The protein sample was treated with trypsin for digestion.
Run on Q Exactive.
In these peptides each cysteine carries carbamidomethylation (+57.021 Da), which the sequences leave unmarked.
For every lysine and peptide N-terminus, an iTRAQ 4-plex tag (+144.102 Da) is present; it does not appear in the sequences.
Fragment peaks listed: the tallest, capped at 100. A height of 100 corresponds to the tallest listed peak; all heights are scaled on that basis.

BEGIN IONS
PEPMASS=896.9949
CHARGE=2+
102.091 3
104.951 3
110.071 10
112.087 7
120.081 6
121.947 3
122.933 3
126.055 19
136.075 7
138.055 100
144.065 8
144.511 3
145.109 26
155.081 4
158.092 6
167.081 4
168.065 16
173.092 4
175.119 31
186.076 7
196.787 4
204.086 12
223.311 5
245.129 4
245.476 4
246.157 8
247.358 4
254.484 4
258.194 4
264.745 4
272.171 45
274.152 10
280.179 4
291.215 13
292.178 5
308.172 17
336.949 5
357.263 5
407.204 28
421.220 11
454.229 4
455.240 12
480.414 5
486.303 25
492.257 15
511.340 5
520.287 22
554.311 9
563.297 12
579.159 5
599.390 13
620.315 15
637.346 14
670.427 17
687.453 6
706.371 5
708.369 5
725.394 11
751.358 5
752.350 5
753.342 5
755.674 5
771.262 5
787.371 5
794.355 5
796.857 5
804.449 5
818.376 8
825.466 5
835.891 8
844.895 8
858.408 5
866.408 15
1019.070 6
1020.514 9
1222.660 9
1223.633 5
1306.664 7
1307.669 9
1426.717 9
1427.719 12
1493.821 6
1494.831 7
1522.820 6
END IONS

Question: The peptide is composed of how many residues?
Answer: It has 15 residues.

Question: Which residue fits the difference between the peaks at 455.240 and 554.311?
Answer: Gap 99.071: valine (V), residue mass 99.068.

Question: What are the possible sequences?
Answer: YFVTAVSRPGLGEPR 99%

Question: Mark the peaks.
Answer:
* 112.087 = R-NH3 immonium
* 120.081 = F immonium
* 136.075 = Y immonium
* 145.109 = intact tag
* 158.092 = y1-NH3
* 175.119 = y1
* 272.171 = y2
* 280.179 = a1
* 308.172 = b1
* 454.229 = internal-PGLGE
* 455.240 = b2
* 554.311 = b3
* 637.346 = b4-H2O
* 708.369 = y7-NH3
* 725.394 = y7
* 825.466 = b6
* 1222.660 = b10

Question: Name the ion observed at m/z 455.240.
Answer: m/z 455.240 is due to b2, that is, the first 2 residues (YF), charge 1+.

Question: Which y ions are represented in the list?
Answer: y1, y2 and y7.

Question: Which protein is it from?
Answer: H-2 class I histocompatibility antigen, K-B alpha chain (H2-K1, P01901), residues 28 to 42 (other genes whose proteins hold it: 4).